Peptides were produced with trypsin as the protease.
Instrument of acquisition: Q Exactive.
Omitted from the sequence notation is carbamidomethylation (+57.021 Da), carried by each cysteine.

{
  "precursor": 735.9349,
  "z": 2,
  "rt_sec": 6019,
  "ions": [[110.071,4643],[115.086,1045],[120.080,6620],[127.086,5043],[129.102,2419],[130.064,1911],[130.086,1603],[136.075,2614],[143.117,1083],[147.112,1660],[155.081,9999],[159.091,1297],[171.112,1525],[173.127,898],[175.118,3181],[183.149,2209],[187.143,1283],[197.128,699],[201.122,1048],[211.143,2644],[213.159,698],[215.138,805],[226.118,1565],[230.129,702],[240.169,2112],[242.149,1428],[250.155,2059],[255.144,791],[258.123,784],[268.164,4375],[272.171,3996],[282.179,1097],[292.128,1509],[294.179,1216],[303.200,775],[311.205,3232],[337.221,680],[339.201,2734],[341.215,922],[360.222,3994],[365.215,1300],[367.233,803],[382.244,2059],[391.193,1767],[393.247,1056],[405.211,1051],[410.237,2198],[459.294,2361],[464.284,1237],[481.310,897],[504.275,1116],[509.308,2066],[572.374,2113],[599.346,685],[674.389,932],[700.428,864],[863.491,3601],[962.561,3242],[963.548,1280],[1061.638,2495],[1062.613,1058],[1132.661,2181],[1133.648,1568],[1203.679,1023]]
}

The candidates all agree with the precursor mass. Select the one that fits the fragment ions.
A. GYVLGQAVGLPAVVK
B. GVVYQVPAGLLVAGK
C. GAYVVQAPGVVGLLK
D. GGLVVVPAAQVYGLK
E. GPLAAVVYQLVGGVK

Best fit: E
Number of matched b and y ions: 1 for A, 1 for B, 3 for C, 1 for D and 15 for E.

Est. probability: 0.99
Marked peaks: 127.086 [a2], 129.102 [y1-18], 130.086 [y1-17], 136.075 [imm Y], 143.117 [internal AV-28], 147.112 [y1], 155.081 [b2], 171.112 [internal AV], 183.149 [internal PL-28], 211.143 [internal PL], 213.159 [internal LV], 240.169 [a3], 242.149 [internal QL], 250.155 [b3-18], 268.164 [b3], 282.179 [internal PLA], 292.128 [internal YQ], 303.200 [y3], 311.205 [a4], 339.201 [b4], 341.215 [internal QLV], 360.222 [y4], 382.244 [a5], 391.193 [internal VYQ], 405.211 [internal YQL], 410.237 [b5], 459.294 [y5], 481.310 [a6], 504.275 [internal VYQL], 509.308 [b6], 572.374 [y6], 700.428 [y7], 863.491 [y8], 962.561 [y9], 1061.638 [y10], 1132.661 [y11]